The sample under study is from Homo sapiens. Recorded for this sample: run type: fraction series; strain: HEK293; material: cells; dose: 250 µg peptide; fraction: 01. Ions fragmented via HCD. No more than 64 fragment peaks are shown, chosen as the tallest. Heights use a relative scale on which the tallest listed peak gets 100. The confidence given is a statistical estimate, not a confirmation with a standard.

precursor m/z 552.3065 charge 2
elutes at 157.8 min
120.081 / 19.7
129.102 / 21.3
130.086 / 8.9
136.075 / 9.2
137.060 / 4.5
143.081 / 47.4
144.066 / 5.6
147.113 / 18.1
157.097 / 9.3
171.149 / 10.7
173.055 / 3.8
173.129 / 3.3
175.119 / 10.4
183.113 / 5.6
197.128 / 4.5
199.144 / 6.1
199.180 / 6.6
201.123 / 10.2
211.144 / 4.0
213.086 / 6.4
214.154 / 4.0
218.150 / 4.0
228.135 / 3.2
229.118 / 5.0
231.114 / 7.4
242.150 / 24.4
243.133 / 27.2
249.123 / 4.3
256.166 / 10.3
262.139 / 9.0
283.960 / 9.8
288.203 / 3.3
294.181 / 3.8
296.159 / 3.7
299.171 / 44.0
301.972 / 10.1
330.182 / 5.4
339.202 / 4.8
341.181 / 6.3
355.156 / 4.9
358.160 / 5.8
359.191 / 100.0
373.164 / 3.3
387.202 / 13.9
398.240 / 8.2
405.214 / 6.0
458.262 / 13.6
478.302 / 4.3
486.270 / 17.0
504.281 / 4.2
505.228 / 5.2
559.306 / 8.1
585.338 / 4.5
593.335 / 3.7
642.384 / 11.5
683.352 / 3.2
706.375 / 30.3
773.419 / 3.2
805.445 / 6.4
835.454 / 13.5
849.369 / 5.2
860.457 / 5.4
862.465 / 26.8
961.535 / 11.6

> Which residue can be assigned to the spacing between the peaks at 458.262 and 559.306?
With a residue mass of 101.048, threonine (T) matches the gap of 101.044.

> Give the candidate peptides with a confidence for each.
- [Carbamyl]-VVGVFTVPDK | 99%

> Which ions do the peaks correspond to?
120.081,immonium F
129.102,y1-H2O+
130.086,y1-NH3+
143.081,b1+
147.113,y1+
157.097,internal-VG
173.129,internal-TV-CO
183.113,internal-TV-H2O
197.128,internal-VP
201.123,internal-TV
213.086,internal-PD
214.154,a2+
231.114,internal-FT-H2O
242.150,b2+
249.123,internal-FT
256.166,internal-VGV
262.139,y2+
299.171,b3+
341.181,y3-H2O+
359.191,y3+
398.240,b4+
405.214,internal-GVFT
458.262,y4+
559.306,y5+
706.375,y6+
805.445,y7+
862.465,y8+
961.535,y9+

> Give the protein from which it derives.
Cytosolic 10-formyltetrahydrofolate dehydrogenase (ALDH1L1, O75891), residues 26 to 35; the same sequence is also encoded elsewhere (other genes: 1).

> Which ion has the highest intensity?
What appears at m/z 359.191 is y3+, namely the last 3 residues (PDK), charge 1+.

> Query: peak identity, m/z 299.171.
Assignment for m/z 299.171: b3+, i.e. the first 3 residues (VVG), charge 1+.